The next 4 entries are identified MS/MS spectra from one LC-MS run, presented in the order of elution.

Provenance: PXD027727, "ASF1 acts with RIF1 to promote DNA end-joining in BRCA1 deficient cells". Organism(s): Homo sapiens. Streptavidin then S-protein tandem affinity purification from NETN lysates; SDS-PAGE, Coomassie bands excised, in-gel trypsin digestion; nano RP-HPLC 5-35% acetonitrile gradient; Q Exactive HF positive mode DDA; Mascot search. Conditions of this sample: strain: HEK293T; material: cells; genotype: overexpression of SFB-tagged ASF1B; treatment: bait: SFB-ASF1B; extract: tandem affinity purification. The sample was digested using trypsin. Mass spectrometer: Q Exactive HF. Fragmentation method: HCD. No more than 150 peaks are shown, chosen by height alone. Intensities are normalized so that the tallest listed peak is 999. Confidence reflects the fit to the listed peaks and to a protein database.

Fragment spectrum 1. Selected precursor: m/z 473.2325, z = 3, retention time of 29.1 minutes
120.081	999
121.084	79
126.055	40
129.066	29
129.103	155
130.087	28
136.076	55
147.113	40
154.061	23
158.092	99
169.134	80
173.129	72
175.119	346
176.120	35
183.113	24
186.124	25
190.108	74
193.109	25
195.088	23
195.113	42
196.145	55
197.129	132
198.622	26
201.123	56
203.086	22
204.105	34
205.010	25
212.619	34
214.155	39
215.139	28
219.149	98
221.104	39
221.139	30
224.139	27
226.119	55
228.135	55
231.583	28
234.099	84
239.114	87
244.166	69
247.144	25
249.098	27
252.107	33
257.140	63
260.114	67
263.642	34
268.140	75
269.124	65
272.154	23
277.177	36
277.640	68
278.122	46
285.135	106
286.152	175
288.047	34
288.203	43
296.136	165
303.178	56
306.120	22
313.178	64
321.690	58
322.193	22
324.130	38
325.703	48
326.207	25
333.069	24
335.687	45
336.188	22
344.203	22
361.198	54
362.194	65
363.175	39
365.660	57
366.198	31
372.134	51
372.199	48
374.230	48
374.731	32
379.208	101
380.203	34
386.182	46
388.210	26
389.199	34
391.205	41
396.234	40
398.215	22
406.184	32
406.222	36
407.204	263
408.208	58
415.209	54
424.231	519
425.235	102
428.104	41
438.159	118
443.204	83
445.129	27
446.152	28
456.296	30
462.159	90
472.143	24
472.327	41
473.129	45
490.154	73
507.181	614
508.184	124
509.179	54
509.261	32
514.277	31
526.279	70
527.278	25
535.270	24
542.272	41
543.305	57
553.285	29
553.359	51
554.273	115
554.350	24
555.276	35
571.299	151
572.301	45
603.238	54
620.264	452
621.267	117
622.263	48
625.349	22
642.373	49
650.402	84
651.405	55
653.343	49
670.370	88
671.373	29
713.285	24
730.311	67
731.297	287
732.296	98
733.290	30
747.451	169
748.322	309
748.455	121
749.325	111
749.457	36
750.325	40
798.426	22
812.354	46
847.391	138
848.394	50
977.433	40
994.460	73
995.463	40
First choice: ESLIQVQDWDGK [90%]
Explained intensity: 22%; Protein match: Fatty acid-binding protein 12 (FABP12, A6NFH5); Measured neutral mass: 1416.676 Da
Ions assigned:
* 129.103 = y1-H2O
* 130.087 = y1-NH3
* 147.113 = y1
* 186.124 = y2-H2O
* 365.660 = y6-H2O^2
* 553.285 = b5-H2O
* 554.273 = b5-NH3
* 555.276 = b5-NH3 M+1
* 571.299 = b5
* 572.301 = b5 M+1
* 603.238 = y5-NH3
* 620.264 = y5
* 621.267 = y5 M+1
* 653.343 = b6-NH3
* 670.370 = b6
* 671.373 = b6 M+1
* 730.311 = y6-H2O
* 731.297 = y6-NH3
* 732.296 = y6-NH3 M+1
* 748.322 = y6
* 749.325 = y6 M+1
* 750.325 = y6 M+2
* 798.426 = b7
* 847.391 = y7
* 848.394 = y7 M+1

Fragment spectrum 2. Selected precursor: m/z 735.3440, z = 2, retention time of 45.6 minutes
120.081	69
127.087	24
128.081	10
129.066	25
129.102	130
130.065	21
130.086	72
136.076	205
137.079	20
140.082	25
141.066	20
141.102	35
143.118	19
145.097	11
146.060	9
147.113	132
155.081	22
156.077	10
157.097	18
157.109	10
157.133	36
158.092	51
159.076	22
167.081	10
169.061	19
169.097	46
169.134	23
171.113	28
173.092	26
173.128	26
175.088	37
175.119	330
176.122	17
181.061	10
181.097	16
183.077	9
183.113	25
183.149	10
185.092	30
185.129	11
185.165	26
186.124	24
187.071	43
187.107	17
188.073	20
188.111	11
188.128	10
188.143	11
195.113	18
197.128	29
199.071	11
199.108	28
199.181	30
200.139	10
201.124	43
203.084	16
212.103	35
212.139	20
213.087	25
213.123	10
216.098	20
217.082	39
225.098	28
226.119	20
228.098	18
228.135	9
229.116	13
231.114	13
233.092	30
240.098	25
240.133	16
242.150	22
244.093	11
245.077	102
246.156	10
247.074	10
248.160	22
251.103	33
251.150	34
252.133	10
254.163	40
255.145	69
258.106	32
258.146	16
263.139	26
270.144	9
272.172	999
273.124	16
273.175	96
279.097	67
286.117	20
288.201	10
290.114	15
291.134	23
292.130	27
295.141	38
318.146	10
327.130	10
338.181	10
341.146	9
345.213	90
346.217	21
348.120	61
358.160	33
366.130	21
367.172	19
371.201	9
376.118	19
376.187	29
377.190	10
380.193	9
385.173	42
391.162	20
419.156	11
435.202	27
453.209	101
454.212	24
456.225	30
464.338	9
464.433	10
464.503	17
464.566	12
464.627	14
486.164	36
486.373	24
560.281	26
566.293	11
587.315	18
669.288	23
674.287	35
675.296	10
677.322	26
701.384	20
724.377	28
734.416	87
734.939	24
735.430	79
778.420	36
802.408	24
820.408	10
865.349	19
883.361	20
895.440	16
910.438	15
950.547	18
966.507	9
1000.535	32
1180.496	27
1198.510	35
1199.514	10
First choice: EGAMDELHSLDPR [99%]
Explained intensity: 39%; Protein match: Serine/threonine-protein kinase tousled-like 1 (TLK1, Q9UKI8); Measured neutral mass: 1468.673 Da
Ions assigned:
* 157.109 = y1-H2O
* 158.092 = y1-NH3
* 159.076 = a2
* 169.061 = b2-H2O
* 175.119 = y1
* 176.122 = y1 M+1
* 187.071 = b2
* 240.098 = b3-H2O
* 254.163 = y2-H2O
* 255.145 = y2-NH3
* 258.106 = b3
* 272.172 = y2
* 273.175 = y2 M+1
* 338.181 = int(LHS)
* 358.160 = int(DEL)
* 376.118 = int(MDE)
* 380.193 = int(ELH)
* 453.209 = int(HSLD)
* 454.212 = int(HSLD) M+1
* 486.164 = b5-H2O
* 587.315 = y5
* 724.377 = y6
* 865.349 = b8-H2O
* 883.361 = b8
* 966.507 = y8
* 1180.496 = b11-H2O
* 1198.510 = b11
* 1199.514 = b11 M+1

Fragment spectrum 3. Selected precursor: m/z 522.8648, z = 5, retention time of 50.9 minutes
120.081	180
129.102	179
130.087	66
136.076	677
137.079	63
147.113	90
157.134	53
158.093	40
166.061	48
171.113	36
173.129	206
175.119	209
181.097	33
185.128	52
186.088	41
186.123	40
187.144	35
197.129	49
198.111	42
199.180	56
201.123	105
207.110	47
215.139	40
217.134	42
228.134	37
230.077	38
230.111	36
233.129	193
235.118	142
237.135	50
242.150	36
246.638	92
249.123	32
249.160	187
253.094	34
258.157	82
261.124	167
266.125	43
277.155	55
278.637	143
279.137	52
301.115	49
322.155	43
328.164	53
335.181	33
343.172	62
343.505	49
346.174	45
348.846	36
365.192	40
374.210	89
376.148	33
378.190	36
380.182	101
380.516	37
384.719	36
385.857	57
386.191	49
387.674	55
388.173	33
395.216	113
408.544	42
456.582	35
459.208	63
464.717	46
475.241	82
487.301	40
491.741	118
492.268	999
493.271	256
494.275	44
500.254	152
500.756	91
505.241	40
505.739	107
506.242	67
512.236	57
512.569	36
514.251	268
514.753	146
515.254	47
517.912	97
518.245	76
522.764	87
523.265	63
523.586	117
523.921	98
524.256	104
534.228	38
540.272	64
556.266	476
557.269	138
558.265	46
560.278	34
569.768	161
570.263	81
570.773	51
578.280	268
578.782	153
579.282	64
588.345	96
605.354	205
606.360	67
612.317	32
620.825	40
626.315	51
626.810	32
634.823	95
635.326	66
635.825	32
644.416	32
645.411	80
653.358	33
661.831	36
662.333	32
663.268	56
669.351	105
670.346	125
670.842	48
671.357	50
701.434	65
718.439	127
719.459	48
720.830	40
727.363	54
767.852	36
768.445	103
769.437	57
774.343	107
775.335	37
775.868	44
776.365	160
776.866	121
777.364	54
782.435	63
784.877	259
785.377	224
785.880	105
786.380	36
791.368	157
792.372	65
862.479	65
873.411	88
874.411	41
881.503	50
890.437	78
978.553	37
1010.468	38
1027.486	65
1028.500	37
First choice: KEDRFDVHQLANDPYLLPHM[+15.9949]R [99%]
Explained intensity: 69%; Protein match: Serine/threonine-protein kinase tousled-like 1 (TLK1, Q9UKI8); Measured neutral mass: 2609.288 Da
Ions assigned:
* 120.081 = immonium F
* 136.076 = immonium Y
* 137.079 = immonium Y M+1
* 157.134 = int(LA-CO)
* 158.093 = y1-NH3
* 175.119 = y1
* 185.128 = int(LA)
* 186.088 = int(AN)
* 198.111 = y3-CH4SO^2
* 230.077 = int(ND)
* 230.111 = y3^2
* 233.129 = int(PY-CO)
* 235.118 = int(PH)
* 237.135 = int(VH)
* 242.150 = int(QL)
* 246.638 = y4-CH4SO^2
* 249.160 = int(YL-CO)
* 258.157 = y2-CH4SO
* 261.124 = int(PY)
* 266.125 = int(HQ)
* 277.155 = int(YL)
* 278.637 = y4^2
* 279.137 = y4^2 M+1
* 301.115 = int(AND)
* 322.155 = y2
* 335.181 = y5^2
* 343.172 = b8^3
* 343.505 = b8^3 M+1
* 365.192 = int(VHQ)
* 374.210 = int(PYL)
* 376.148 = int(DPY)
* 385.857 = b9^3
* 386.191 = b9^3 M+1
* 387.674 = b6-NH3^2
* 388.173 = b6-NH3^2 M+1
* 395.216 = y3-CH4SO
* 492.268 = y4-CH4SO
* 493.271 = y4-CH4SO M+1
* 494.275 = y4-CH4SO M+2
* 505.241 = b8-H2O^2
* 505.739 = b8-NH3^2
* 506.242 = b8-NH3^2 M+1
* 514.251 = b8^2
* 514.753 = b8^2 M+1
* 515.254 = b8^2 M+2
* 534.228 = int(DRFD)
* 556.266 = y4
* 557.269 = y4 M+1
* 569.768 = b9-NH3^2
* 578.280 = b9^2
* 578.782 = b9^2 M+1
* 579.282 = b9^2 M+2
* 605.354 = y5-CH4SO
* 606.360 = y5-CH4SO M+1
* 626.315 = b10-NH3^2
* 634.823 = b10^2
* 635.326 = b10^2 M+1
* 635.825 = b10^2 M+2
* 661.831 = b11-NH3^2
* 662.333 = b11-NH3^2 M+1
* 669.351 = y5
* 670.346 = b11^2
* 670.842 = b11^2 M+1
* 718.439 = y6-CH4SO
* 727.363 = b12^2
* 774.343 = b6-NH3
* 775.868 = b13-H2O^2
* 776.365 = b13-NH3^2
* 776.866 = b13-NH3^2 M+1
* 777.364 = b13-NH3^2 M+2
* 782.435 = y6
* 784.877 = b13^2
* 785.377 = b13^2 M+1
* 785.880 = b13^2 M+2
* 786.380 = b13^2 M+3
* 791.368 = b6
* 792.372 = b6 M+1
* 873.411 = b7-NH3
* 874.411 = b7-NH3 M+1
* 881.503 = y7-CH4SO
* 890.437 = b7
* 978.553 = y8-CH4SO
* 1010.468 = b8-NH3

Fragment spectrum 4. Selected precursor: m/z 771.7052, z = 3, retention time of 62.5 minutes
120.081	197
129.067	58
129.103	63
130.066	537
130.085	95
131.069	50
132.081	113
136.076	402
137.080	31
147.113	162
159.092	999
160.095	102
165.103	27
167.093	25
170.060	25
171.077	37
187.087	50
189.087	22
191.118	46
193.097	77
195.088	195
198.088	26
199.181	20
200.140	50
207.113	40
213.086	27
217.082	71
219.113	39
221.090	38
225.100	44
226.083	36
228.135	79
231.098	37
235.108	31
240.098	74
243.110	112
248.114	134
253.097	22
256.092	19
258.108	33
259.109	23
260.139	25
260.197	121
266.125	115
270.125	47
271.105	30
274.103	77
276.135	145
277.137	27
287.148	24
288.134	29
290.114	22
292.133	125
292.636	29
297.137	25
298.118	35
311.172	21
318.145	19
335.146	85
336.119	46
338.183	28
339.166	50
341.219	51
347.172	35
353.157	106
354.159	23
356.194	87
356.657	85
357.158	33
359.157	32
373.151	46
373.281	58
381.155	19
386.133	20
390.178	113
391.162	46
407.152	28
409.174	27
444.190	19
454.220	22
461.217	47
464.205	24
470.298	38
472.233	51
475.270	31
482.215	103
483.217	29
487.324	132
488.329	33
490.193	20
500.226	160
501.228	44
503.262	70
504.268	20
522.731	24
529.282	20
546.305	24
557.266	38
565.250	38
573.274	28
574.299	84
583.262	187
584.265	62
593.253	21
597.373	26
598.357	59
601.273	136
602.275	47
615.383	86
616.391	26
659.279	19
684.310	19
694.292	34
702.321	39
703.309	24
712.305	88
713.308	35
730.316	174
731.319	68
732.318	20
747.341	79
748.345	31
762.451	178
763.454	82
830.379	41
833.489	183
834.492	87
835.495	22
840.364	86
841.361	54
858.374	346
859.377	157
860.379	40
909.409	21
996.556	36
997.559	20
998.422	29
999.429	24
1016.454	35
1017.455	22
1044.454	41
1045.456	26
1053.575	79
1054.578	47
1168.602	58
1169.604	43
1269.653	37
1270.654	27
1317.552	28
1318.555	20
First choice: HGASFTEQWTDGYAFQNLIK [99%]
Explained intensity: 79%; Protein match: Serine/threonine-protein kinase tousled-like 2 (TLK2, Q86UE8); Measured neutral mass: 2312.094 Da
Ions assigned:
* 120.081 = immonium F
* 129.067 = int(GA)
* 129.103 = y1-H2O
* 130.085 = y1-NH3
* 136.076 = immonium Y
* 137.080 = immonium Y M+1
* 147.113 = y1
* 159.092 = immonium W
* 160.095 = immonium W M+1
* 167.093 = a2
* 189.087 = int(TD-CO)
* 191.118 = int(AF-CO)
* 195.088 = b2
* 200.140 = int(NL-CO)
* 207.113 = int(SF-CO)
* 213.086 = int(TE-H2O)
* 217.082 = int(TD)
* 219.113 = int(AF)
* 228.135 = int(NL)
* 231.098 = int(TE)
* 235.108 = int(SF)
* 240.098 = int(EQ-H2O)
* 243.110 = int(QN)
* 248.114 = b3-H2O
* 256.092 = int(TDG-H2O)
* 258.108 = int(EQ)
* 260.139 = int(WT-CO)
* 260.197 = y2
* 266.125 = b3
* 270.125 = int(WT-H2O)
* 274.103 = int(TDG)
* 276.135 = int(FQ)
* 277.137 = int(FQ) M+1
* 288.134 = int(WT)
* 292.133 = b6-H2O^2
* 292.636 = b6-H2O^2 M+1
* 335.146 = b4-H2O
* 336.119 = int(DGY)
* 341.219 = int(NLI)
* 347.172 = int(AFQ)
* 353.157 = b4
* 354.159 = b4 M+1
* 356.194 = int(QNL)
* 356.657 = b7-H2O^2
* 357.158 = b7-H2O^2 M+1
* 359.157 = int(TEQ)
* 373.281 = y3
* 390.178 = int(FQN)
* 444.190 = int(EQW)
* 461.217 = int(AFQN)
* 470.298 = y4-NH3
* 472.233 = a5
* 482.215 = b5-H2O
* 483.217 = b5-H2O M+1
* 487.324 = y4
* 488.329 = y4 M+1
* 500.226 = b5
* 501.228 = b5 M+1
* 503.262 = int(FQNL)
* 504.268 = int(FQNL) M+1
* 522.731 = b9^2
* 573.274 = a6
* 583.262 = b6-H2O
* 584.265 = b6-H2O M+1
* 598.357 = y5-NH3
* 601.273 = b6
* 602.275 = b6 M+1
* 615.383 = y5
* 616.391 = y5 M+1
* 659.279 = b12^2
* 702.321 = a7
* 712.305 = b7-H2O
* 713.308 = b7-H2O M+1
* 730.316 = b7
* 731.319 = b7 M+1
* 732.318 = b7 M+2
* 762.451 = y6
* 763.454 = y6 M+1
* 830.379 = a8
* 833.489 = y7
* 834.492 = y7 M+1
* 835.495 = y7 M+2
* 840.364 = b8-H2O
* 841.361 = b8-H2O M+1
* 858.374 = b8
* 859.377 = b8 M+1
* 860.379 = b8 M+2
* 996.556 = y8
* 997.559 = y8 M+1
* 1016.454 = a9
* 1017.455 = a9 M+1
* 1044.454 = b9
* 1045.456 = b9 M+1
* 1053.575 = y9
* 1054.578 = y9 M+1
* 1168.602 = y10
* 1169.604 = y10 M+1
* 1269.653 = y11
* 1270.654 = y11 M+1
* 1317.552 = b12
* 1318.555 = b12 M+1